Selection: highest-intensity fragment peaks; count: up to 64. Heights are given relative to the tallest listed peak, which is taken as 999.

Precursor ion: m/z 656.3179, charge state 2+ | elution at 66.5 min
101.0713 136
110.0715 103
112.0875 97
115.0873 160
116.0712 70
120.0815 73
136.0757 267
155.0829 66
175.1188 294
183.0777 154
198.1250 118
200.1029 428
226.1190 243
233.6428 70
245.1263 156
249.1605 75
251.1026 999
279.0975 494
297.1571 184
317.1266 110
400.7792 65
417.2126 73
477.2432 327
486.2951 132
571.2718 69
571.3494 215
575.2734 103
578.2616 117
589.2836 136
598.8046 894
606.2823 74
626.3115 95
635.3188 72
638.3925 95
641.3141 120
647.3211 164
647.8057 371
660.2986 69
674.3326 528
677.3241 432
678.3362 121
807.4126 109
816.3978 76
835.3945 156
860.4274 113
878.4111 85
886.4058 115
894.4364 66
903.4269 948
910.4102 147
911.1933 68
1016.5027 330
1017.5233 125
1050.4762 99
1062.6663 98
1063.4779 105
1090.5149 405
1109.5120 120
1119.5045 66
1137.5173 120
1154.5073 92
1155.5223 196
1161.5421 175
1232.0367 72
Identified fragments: imm Q at 101.07 | imm R-NH3 at 112.09 | imm Y at 136.08 | y1+ at 175.12 | y2-NH3+ at 245.13 | a2+ at 251.10 | b2+ at 279.10 | y7++ at 417.21 | y4+ at 477.24 | y10++ at 598.80 | y5+ at 606.28 | b5+ at 635.32 | prec-H2O++ at 647.32 | prec-NH3++ at 647.81 | y6-NH3+ at 660.30 | y6+ at 677.32 | y7-NH3+ at 816.40 | b7+ at 835.39 | y8-NH3+ at 903.43 | y9-NH3+ at 1016.50 | b9+ at 1050.48 | b10-H2O+ at 1119.50 | b10+ at 1137.52
Suggested sequence: DYISRAESQSR (prob. 0.99)
Molecular formula: C53H86N18O21
Monoisotopic mass: 1310.6215 Da
Precursor mass error: -0.2 ppm
Explained intensity: 54%
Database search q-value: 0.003
Precursor neutral mass: 1310.621 Da

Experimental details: Species: Homo sapiens. The sample: material: peripheral blood mononuclear cells; clinical group: acute myeloid leukemia; extract: HLA-bound peptides (immunoprecipitation). Which protease was used? None; the peptides were measured undigested. Peptide fragmentation: HCD.